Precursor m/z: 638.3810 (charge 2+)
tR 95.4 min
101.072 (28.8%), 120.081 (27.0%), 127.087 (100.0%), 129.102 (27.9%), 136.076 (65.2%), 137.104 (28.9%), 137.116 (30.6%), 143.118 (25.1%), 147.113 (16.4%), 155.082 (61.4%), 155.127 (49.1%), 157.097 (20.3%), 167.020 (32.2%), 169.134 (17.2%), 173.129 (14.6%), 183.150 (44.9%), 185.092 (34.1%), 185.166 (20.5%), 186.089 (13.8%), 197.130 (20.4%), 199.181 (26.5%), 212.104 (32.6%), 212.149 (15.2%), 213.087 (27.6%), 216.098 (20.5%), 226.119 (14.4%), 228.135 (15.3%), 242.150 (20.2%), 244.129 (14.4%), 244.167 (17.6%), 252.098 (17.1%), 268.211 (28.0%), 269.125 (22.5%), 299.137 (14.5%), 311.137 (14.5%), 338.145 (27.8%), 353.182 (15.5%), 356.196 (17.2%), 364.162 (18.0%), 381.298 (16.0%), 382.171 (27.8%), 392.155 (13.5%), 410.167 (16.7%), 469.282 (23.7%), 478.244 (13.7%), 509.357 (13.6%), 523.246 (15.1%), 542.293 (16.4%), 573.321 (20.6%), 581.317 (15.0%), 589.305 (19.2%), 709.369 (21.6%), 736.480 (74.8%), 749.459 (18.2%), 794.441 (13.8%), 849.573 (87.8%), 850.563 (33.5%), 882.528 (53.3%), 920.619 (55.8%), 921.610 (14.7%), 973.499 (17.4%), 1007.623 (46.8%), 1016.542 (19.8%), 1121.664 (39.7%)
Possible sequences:
* GPNSALVQQLIK[Label:13C(6)15N(2)] (confidence 0.99)
Chemical formula: C50[13C]6H98N14[15N]2O17
Mass error: +2.9 ppm
Backbone bonds with an ion: 9 of 11
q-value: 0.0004
Residues the ladder does not order: G1-P2, V7-Q8
Explained peaks: 101.072 is Q immonium, 127.087 is a2, 137.116 is y1-H2O, 155.082 is b2, 155.127 is y1, 252.098 is b3-NH3, 268.211 is y2, 269.125 is b3, 299.137 is int(PNS), 338.145 is b4-H2O, 356.196 is int(VQQ), 381.298 is y3, 410.167 is b5-NH3, 469.282 is int(LVQQ), 509.357 is y4, 523.246 is b6-NH3, 736.480 is y6, 849.573 is y7, 920.619 is y8, 1007.623 is y9, 1121.664 is y10

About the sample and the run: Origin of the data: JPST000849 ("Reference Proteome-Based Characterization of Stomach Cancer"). Species of origin: Homo sapiens. Digest: trypsin. Peptides were fragmented with HCD and the spectra were recorded on Q Exactive.